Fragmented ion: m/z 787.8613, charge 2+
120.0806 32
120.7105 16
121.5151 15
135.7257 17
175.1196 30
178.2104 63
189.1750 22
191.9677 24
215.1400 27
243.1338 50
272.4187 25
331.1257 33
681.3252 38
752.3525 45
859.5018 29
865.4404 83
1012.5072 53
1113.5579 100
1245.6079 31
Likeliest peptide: SDQMTFLADYVER
Estimated confidence: almost certain, 99%
Calculated mass: 1573.7083 Da | Mass error: -0.1 ppm | Intensity explained: 57% | Bond coverage: 7 of 12 | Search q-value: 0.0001 | Protein: Endoplasmin (LOC113506484, A0A7E5WWA9) | Position in protein: 513-525
Assigned peaks: 120.0806 = imm F | 175.1196 = y1 | 331.1257 = b3 | 681.3252 = y5 | 752.3525 = y6 | 865.4404 = y7 | 1012.5072 = y8 | 1113.5579 = y9

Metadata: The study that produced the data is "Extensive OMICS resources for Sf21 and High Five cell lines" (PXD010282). The study covers Spodoptera frugiperda and Trichoplusia ni. The sample: strain: High Five; material: cells; extract: tryptic peptides, high pH reversed-phase prefractionated; method: MaxQuant Andromeda peak list, HCD FTMS. The peptides result from digestion with trypsin. Fragments with a clear isotope pattern were recalculated as singly charged ions.